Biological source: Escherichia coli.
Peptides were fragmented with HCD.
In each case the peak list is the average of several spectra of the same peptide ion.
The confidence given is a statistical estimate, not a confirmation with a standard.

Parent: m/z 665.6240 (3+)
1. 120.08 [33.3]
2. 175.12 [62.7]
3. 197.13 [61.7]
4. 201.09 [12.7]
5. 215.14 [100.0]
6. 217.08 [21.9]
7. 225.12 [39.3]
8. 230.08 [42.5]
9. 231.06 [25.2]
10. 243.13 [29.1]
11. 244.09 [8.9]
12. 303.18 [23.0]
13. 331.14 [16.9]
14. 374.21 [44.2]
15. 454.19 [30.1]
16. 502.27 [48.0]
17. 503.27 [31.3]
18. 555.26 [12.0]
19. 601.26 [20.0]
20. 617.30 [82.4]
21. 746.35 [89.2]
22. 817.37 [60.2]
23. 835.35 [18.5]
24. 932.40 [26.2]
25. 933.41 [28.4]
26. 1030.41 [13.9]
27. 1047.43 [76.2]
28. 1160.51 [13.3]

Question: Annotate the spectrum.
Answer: y1 +R = 175.12 | y2 +Q = 303.18 | y3 +A = 374.21 | y4 +Q = 502.27 | y5 +D = 617.30 | y6 +E = 746.35 | y7 +A = 817.37 | y8 +D = 932.40 | y9 +N(+0.98) = 1047.43 | y10 +L = 1160.51 | y17++ = 933.41 | b2 +EI = 243.13 | b8 = 835.35 | y9-NH3 = 1030.41 | b2-H2O = 225.12 | b5-H2O = 454.19 | b6-H2O = 601.26 | a2 = 215.14 | internal AE = 201.09 | internal SE = 217.08 | internal GN(+0.98)G = 230.08 | internal N(+0.98)D = 231.06 | internal DQ = 244.09 | imm. F = 120.08 | y4 isotope = 503.27

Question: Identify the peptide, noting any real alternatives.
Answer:
1. EIGN(+0.98)GFSELN(+0.98)DAEDQAQR - 0.99

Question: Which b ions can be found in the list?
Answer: b2 and b8.

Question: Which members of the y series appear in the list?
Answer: y1, y2, y3, y4, y5, y6, y7, y8, y9, y10 and y17.

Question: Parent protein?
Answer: Lysine--tRNA ligase (lysS, P0A8N3), residues 422 to 439.

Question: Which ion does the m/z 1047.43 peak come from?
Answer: The peak at m/z 1047.43 comes from y9, that is, the last 9 residues (NDAEDQAQR), charge 1+.